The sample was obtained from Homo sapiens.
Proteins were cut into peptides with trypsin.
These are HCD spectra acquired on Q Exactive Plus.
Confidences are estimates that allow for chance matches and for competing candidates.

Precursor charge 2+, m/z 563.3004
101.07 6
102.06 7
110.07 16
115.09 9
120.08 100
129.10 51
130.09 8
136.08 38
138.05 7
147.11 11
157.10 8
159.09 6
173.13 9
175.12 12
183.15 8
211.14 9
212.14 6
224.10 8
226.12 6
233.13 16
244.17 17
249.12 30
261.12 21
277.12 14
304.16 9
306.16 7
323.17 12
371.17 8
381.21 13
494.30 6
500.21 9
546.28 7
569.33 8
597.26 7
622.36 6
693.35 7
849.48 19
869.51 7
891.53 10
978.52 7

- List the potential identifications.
  FENLQLSFK
How sure: 99%
Could also be: nothing close

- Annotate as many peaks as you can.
  120.08: Imm-F
129.10: y1-H2O
249.12: a2
849.48: y7
277.12: b2
381.21: y3
147.11: y1
130.09: y1-NH3
102.06: Imm-E
978.52: y8
622.36: y5
101.07: Imm-Q
494.30: y4

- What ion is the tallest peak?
  The peak at m/z 120.08 comes from Imm-F, that is, the immonium ion of phenylalanine.

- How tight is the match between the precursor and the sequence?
  Since the calculated m/z is 563.3006, the error works out to -0.3 ppm.

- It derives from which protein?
  Pituitary-specific positive transcription factor 1 (POU1F1, P28069), residues 173 to 181.

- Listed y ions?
  y1, y3, y4, y5, y7 and y8.